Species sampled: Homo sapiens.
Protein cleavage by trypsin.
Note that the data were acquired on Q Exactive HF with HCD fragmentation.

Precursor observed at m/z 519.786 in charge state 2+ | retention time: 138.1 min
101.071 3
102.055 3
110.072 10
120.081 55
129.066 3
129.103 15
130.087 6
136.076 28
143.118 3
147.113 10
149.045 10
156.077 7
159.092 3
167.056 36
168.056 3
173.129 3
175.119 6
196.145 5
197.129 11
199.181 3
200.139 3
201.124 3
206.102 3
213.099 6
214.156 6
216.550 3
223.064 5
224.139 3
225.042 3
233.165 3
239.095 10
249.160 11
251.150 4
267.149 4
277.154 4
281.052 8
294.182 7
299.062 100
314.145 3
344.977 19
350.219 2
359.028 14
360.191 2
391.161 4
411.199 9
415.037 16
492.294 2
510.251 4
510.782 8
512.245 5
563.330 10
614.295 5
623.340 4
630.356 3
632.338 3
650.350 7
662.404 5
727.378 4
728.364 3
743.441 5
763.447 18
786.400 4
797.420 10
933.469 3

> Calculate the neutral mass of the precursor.
Using (m/z − 1.00728) × 2, the mass is 1037.557 Da.

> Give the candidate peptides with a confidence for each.
QLFENLFK [99%]

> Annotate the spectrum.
{"y1": 147.113, "y2": 294.182, "y5": 650.350, "y6": 797.420, "y1-H2O": 129.103, "y1-NH3": 130.087, "y2-NH3": 277.154, "y5-H2O": 632.338, "b2-H2O": 224.139, "b5-H2O": 614.295, "b6-H2O": 727.378, "b6-NH3": 728.364, "a1": 101.071, "a2": 214.156, "p-H2O++": 510.782, "internal FEN": 391.161, "immonium E": 102.055, "immonium F": 120.081}

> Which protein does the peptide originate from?
AFG1-like ATPase (AFG1L, Q8WV93), residues 228 to 235.

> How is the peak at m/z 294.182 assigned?
The m/z 294.182 peak is y2, meaning the last 2 residues (FK), charge 1+.

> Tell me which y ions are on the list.
y1, y2, y5 and y6.